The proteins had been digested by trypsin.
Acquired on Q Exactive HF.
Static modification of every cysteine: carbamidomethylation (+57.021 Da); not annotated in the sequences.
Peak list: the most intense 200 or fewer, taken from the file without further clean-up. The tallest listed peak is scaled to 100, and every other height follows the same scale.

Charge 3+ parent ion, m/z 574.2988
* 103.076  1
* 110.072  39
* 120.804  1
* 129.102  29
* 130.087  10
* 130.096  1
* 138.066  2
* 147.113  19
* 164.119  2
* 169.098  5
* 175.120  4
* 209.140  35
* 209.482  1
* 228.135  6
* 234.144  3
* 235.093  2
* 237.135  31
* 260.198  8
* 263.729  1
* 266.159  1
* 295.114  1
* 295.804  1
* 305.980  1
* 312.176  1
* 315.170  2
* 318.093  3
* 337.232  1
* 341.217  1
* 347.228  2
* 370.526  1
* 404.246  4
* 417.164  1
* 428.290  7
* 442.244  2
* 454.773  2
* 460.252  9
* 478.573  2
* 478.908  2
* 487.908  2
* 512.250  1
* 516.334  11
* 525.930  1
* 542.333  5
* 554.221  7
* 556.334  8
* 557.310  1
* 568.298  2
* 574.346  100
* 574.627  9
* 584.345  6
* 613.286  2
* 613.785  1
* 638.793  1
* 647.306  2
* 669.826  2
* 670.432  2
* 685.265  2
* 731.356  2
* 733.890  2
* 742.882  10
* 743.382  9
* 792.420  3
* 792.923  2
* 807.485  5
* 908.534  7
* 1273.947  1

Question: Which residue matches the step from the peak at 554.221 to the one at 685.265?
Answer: The distance between the peaks is 131.044, which fits the residue mass of methionine (M), 131.040.

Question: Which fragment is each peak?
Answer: 110.072 [immonium H], 209.140 [a2], 237.135 [b2], 129.102 [y1-H2O], 147.113 [y1], 742.882 [y13 2+], 130.087 [y1-NH3], 743.382 [y13 2+ isotope], 260.198 [y2], 428.290 [y4], 908.534 [y8], 554.221 [b5], 584.345 [y10 2+], 807.485 [y7], 542.333 [y5], 169.098 [int PA], 404.246 [y7 2+], 318.093 [int SDD], 792.420 [y14 2+], 647.306 [b11 2+], 731.356 [b13 2+], 454.773 [y8 2+], 792.923 [y14 2+ isotope], 685.265 [b6], 568.298 [parent-H2O 3+], 670.432 [y6], 417.164 [int VSDD], 638.793 [b11-NH3 2+]

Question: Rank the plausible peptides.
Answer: HVSDDMKTHKNPALK
Match probability: 99%
Not ruled out: none found